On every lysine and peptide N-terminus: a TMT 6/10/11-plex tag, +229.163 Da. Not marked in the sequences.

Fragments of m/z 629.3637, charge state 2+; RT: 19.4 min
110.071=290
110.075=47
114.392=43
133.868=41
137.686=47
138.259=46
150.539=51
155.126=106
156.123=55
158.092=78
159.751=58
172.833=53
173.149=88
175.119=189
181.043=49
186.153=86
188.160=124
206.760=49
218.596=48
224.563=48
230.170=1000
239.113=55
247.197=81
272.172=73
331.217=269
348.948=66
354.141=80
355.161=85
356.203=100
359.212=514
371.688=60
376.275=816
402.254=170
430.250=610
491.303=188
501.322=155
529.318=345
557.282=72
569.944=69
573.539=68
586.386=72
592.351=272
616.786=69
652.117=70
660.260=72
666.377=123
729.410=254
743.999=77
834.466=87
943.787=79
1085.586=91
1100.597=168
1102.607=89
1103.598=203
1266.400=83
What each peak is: y1 376.275; y2 491.303; y3 592.351; y4 729.410; b1 359.212; b2 430.250; b3 529.318; b4 666.377; y4-H2O++ 356.203; a1 331.217; a2 402.254; a3 501.322; internal HT 239.113; internal HTD 354.141; imm(H) 110.071; intact tag 230.170
Proposed sequence: EAVHTDK
Reliability: 99%
Modified residues: only the fixed ones | Formula: C49[13C]8H94N12[15N]2O17 | Calculated monoisotopic mass: 1256.7130 Da | Precursor error: -0.2 ppm | Matched intensity: 63% | Taxon: Pisum sativum | Precursor neutral mass: 1256.713 Da

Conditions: Sampled organism(s): Lathyrus oleraceus subsp. oleraceus. Experimental condition: material: seed protein isolate. Protease for the digest: trypsin. Spectra were acquired by HCD fragmentation; the instrument was Q Exactive.